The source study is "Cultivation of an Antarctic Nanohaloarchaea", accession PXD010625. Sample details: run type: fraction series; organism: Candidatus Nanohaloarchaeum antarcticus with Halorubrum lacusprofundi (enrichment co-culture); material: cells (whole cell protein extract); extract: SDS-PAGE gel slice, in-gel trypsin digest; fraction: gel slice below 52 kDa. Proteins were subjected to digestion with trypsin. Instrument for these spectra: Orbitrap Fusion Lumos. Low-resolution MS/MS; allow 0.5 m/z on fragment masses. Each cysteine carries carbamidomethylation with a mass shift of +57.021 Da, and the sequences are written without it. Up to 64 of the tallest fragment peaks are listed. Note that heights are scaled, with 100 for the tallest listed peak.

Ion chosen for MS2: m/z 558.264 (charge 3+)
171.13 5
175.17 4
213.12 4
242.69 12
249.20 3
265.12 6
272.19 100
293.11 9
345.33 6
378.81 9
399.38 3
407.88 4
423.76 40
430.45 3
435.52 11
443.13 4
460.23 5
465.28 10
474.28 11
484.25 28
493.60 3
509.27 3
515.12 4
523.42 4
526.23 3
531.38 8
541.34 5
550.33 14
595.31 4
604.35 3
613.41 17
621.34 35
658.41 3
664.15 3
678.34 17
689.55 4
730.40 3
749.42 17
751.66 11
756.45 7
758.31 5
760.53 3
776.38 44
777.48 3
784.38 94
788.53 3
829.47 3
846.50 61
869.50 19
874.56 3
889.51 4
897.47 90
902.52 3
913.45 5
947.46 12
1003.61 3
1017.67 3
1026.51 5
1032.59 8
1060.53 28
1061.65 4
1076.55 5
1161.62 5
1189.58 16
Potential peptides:
- YRWDYIYEPDPR - 99%
Modified residues: none; Chemical formula: C79H105N19O22; Explained intensity: 57%; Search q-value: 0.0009; Neutral mass: 1671.770 Da
Peaks accounted for:
175.17 y1
272.19 y2
484.25 y4
242.69 y4++
613.41 y5
776.38 y6
889.51 y7
621.34 b4
784.38 b5
897.47 b6
1060.53 b7
1189.58 b8
604.35 b4-NH3
869.50 a6
777.48 y6 isotope
1061.65 b7 isotope